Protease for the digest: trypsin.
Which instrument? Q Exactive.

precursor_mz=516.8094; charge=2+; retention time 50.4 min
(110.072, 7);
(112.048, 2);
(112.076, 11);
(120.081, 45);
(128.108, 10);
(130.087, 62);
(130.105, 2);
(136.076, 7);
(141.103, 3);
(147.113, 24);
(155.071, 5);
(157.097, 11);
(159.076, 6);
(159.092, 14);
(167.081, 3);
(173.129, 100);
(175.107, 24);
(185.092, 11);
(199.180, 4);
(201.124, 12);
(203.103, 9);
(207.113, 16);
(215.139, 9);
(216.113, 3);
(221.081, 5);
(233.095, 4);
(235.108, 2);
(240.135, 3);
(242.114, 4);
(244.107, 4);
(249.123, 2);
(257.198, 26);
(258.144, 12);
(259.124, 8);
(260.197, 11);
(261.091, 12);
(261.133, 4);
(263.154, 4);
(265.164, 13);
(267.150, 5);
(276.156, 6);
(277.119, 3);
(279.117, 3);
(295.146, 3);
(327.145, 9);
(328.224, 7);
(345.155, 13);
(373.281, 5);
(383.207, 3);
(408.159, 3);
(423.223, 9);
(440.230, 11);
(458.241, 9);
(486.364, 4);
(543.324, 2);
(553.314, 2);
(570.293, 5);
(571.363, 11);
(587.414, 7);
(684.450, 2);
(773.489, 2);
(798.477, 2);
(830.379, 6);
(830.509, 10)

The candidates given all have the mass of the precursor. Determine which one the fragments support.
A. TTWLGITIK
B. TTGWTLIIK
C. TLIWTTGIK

Option B, TTGWTLIIK. Looking at matched b and y ions, we get 4 for A, 8 for B and 4 for C.

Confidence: 99%
Matched peaks: y1 (147.11), y2 (260.20), y3 (373.28), y4 (486.36), y5 (587.41), y6 (773.49), y7 (830.51), b2 (203.10), y1-NH3 (130.09), b2-H2O (185.09), b3-H2O (242.11), a2 (175.11), internal TGW-H2O (327.15), internal TLI (328.22), internal TGW (345.16), internal GWTL (458.24), W immonium (159.09)